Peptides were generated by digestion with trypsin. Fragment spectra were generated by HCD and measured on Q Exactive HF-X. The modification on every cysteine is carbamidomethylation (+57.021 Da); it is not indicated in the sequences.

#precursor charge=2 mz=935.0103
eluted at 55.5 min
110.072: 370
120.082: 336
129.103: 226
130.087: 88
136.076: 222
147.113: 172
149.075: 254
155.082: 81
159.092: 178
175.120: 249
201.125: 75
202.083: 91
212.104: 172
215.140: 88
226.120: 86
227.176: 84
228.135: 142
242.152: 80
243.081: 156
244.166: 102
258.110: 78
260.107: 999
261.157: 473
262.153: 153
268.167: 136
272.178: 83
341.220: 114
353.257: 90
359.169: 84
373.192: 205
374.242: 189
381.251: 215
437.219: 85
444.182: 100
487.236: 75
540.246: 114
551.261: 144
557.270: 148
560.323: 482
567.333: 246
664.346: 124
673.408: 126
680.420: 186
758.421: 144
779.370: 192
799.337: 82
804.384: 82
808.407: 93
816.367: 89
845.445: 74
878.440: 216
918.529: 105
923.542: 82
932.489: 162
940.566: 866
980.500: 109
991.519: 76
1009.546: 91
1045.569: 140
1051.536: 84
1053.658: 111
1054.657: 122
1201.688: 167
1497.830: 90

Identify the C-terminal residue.
K (lysine).

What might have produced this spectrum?
MQINSNQIPGLIWINK
Confidence: near certain, 99%

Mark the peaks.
{"147.11": "y1", "261.16": "y2", "374.24": "y3", "560.32": "y4", "673.41": "y5", "940.57": "y8", "1053.66": "y9", "260.11": "b2", "373.19": "b3", "487.24": "b4", "816.37": "b7", "129.10": "y1-H2O", "130.09": "y1-NH3", "923.54": "y8-NH3", "243.08": "b2-NH3", "799.34": "b7-NH3", "268.17": "internal IPG", "381.25": "internal IPGL", "567.33": "internal PGLIW", "680.42": "internal PGLIWI", "159.09": "immonium W", "1054.66": "y9 isotope"}

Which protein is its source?
Interferon regulatory factor 1 (IRF1, P10914), residues 14 to 29.

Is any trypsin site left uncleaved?
Count: 0.